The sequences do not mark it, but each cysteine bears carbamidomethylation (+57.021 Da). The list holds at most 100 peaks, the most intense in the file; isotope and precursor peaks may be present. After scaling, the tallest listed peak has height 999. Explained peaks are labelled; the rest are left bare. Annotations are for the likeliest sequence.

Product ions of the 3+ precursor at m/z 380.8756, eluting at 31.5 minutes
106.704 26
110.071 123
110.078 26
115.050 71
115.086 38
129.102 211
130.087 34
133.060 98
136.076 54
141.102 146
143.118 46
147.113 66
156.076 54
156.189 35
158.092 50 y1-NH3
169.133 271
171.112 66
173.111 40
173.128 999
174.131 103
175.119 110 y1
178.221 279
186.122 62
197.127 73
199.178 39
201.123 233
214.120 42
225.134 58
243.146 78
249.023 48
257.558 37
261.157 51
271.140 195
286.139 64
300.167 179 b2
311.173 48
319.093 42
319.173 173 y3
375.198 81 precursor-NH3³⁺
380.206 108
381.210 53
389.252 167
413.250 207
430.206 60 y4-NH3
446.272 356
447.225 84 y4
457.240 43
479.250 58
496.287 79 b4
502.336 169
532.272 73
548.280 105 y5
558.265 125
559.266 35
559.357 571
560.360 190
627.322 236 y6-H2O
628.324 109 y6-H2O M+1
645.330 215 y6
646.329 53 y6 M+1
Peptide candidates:
  GK[+114.0429]PVPTQGSR 99%
Mass error: +0.2 ppm; Backbone bonds with an ion: 6 of 9; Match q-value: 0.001; Measured neutral mass: 1139.605 Da; Order not shown by the fragments: G1-K2, P3-V4, G8-S9

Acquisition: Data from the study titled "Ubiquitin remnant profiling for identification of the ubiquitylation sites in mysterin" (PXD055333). The sample was sourced from Homo sapiens. Conditions of this sample: strain: HEK293T; material: cells; genotype: mysterin RING finger mutant (H4014N) overexpression; extract: K-ε-GG ubiquitin remnant peptide enrichment. The peptides result from digestion with trypsin. Mass spectrometer Orbitrap Fusion Lumos, fragmentation HCD.